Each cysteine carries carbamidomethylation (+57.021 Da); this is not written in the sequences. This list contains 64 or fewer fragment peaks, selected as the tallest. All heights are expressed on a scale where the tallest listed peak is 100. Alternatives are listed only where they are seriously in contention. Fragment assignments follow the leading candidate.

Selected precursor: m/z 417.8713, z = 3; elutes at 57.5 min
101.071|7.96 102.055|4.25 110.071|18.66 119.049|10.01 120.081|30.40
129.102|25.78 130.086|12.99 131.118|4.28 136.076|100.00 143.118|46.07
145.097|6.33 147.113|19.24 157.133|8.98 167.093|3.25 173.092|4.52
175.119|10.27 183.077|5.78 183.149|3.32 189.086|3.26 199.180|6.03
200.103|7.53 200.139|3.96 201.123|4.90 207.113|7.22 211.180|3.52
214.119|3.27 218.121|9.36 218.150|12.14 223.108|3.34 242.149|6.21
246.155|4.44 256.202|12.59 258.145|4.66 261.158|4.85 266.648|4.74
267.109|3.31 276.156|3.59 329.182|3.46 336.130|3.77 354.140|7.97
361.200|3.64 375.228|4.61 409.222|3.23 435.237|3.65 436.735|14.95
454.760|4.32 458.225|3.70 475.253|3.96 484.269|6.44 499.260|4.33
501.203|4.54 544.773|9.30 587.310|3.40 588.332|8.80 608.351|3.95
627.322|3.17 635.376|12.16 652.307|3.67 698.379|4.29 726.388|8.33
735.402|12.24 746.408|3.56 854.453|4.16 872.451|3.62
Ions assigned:
147.11 y1
218.15 y2
475.25 y4
588.33 y5
735.40 y6
436.74 y7 2+
544.77 y9 2+
129.10 y1-H2O
130.09 y1-NH3
200.14 y2-H2O
201.12 y2-NH3
329.18 y3-H2O
458.23 y4-NH3
854.45 y7-H2O
223.11 a2
242.15 int(LQ)
261.16 int(FL)
267.11 int(EH)
336.13 int(SEH-H2O)
354.14 int(SEH)
101.07 immonium Q
102.06 immonium E
110.07 immonium H
120.08 immonium F
136.08 immonium Y
Sequences that fit:
#1 YSEHFLQEAK 99%
Molecular formula: C57H82N14O18 | Calculated mass: 1250.5932 Da | Precursor error: -0.9 ppm | Share of listed intensity explained: 57% | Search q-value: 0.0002 | Protein match: Glycosyltransferase 8 domain-containing protein 2 (Glt8d2, Q640P4) | Position in protein: 301-310 | Taxon: Mus musculus

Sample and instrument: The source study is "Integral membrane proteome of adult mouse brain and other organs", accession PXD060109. Sampled organism(s): Mus musculus. Conditions of this sample: genotype: wild type; material: bladder; extract: integral membrane fraction (carbonate-extracted); time: adult. Protein digestion was performed with trypsin.